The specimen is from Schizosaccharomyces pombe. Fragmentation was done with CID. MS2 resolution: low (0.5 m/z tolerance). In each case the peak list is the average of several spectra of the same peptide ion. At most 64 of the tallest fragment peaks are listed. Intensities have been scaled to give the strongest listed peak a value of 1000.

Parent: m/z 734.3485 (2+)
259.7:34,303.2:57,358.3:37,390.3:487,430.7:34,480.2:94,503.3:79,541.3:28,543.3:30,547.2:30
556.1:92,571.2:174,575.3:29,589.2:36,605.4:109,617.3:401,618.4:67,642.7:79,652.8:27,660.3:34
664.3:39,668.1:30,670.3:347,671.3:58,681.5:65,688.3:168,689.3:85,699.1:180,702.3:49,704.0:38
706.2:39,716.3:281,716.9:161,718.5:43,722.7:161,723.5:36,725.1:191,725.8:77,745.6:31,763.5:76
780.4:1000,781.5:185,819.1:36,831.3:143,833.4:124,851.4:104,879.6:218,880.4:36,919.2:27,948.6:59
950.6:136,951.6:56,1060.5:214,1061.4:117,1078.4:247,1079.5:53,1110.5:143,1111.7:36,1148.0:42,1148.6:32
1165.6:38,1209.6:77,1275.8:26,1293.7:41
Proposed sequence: EEVC[Carbamidomethyl]AVYNISQR (prob. 99%)
Mods: carbamidomethylation on C4
Molecular formula: C61H98N18O22S
Theoretical neutral mass: 1466.6824 Da
Matched intensity: 71%
Bond coverage: 10 of 11
What each peak is: 303.2 [y(2)+], 358.3 [b(3)+], 390.3 [y(3)+], 503.3 [y(4)+], 556.1 [y(9)++], 571.2 [b(5)-H2O+], 589.2 [b(5)+], 605.4 [y(10)++], 617.3 [y(5)+], 618.4 [y(5)+ M+1], 660.3 [a(6)+], 670.3 [b(6)-H2O+ or y(11)++], 688.3 [b(6)+], 689.3 [b(6)+ M+1], 725.1 [precursor-H2O++], 780.4 [y(6)+], 781.5 [y(6)+ M+1], 833.4 [b(7)-H2O+], 851.4 [b(7)+], 879.6 [y(7)+], 880.4 [y(7)+ M+1], 950.6 [y(8)+], 951.6 [y(8)+ M+1], 1060.5 [b(9)-H2O+], 1061.4 [b(9)-H2O+ M+1], 1078.4 [b(9)+], 1079.5 [b(9)+ M+1], 1110.5 [y(9)+], 1111.7 [y(9)+ M+1], 1148.6 [b(10)-NH3+], 1165.6 [b(10)+], 1209.6 [y(10)+], 1293.7 [b(11)+]